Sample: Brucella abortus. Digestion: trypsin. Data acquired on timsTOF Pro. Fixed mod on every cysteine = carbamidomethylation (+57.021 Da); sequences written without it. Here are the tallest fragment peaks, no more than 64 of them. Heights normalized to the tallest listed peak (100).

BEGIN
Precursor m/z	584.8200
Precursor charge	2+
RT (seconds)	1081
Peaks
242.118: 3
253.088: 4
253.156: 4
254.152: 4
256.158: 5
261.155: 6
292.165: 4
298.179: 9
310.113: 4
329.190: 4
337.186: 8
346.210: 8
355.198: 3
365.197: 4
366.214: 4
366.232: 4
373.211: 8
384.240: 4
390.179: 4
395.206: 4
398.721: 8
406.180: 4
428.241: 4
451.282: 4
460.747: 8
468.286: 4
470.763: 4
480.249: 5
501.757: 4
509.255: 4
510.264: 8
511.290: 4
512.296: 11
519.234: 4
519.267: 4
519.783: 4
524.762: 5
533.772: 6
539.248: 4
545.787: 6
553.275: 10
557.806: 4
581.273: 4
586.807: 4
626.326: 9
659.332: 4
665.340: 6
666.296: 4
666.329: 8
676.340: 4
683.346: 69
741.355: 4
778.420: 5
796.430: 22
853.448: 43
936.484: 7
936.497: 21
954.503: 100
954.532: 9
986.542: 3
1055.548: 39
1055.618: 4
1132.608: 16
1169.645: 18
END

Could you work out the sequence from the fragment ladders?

Precursor neutral mass is 1167.625 Da (m/z 584.8200, charge state 2+).

y-ion ladder, read starting at the C-terminus, from H2O plus a proton (19.018):
y2 261.155: +242.137 = possibly E + L/I, or K + N (order not shown)
y4 511.290: +250.135 = possibly H + L/I (order not shown)
y5 626.326: +115.036 = D
y6 683.346: +57.020 = G
y7 796.430: +113.084 = L/I
y8 853.448: +57.018 = G
y9 954.503: +101.055 = T
y10 1055.548: +101.045 = T
Mass difference, last y ion to MH+: 113.08 = L/I

Result: LTTGLGD<250.135><242.137>, incomplete where a mass is shown. I and L are not distinguished.

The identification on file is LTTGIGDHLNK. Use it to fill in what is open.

Gap 250.135 -> HL (250.143)
Gap 242.137 -> NK (242.138)
The whole peptide comes to 1167.625 Da, against 1167.625 measured.

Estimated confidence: very high
Matched peaks: y2 261.16, y4 511.29, y5 626.33, y6 683.35, y7 796.43, y7^2 398.72, y8 853.45, y9 954.50, y10 1055.55, b4 373.21, y6-18 665.34, y6-17 666.33, y7-18 778.42, y9-18 936.48, y10-18^2 519.27, b3-18 298.18, b4-18 355.20, b5-18 468.29, int GDH 310.11